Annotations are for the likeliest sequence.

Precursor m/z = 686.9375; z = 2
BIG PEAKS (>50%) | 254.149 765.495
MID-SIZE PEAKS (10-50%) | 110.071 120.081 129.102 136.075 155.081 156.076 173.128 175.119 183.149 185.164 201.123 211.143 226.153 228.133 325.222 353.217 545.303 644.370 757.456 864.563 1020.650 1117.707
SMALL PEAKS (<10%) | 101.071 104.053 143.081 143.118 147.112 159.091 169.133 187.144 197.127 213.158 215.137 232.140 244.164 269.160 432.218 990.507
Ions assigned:
m/z 175.12: y1 +R
m/z 765.50: y7
m/z 864.56: y8 +V
m/z 1020.65: y10 +GV
m/z 1117.71: y11 +P
m/z 143.08: b2 +AA
m/z 353.22: b4 +LP
m/z 325.22: a4
m/z 254.15: internal PGV
First choice: AALPGVVPVLAPLR
Certainty: probable, 90%
Other candidates: none found
Modifications: none; Molecular formula: C65H113N17O15; Calculated mass: 1371.8602 Da; Error: +0.2 ppm; Intensity explained: 41%; Backbone bonds with an ion: 6 of 13; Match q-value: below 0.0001; From protein: Uncharacterized protein (PHATRDRAFT_38174, B7G553); Protein positions: 563-576; Observed mass: 1371.860 Da; Order not shown by the fragments: G5-V6, P8-L13
Another precursor seems to contribute: INIKPQVDKFVFESGNGIIVLAEGR (4+, m/z 686.63): b2 228.13, y2 232.14, y4 432.22, y5 545.30, y6 644.37, y7 757.46

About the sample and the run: Organism: Phaeodactylum tricornutum. Sample details: material: cells. The enzyme used for digestion was trypsin. For these measurements the instrument was Q Exactive Plus.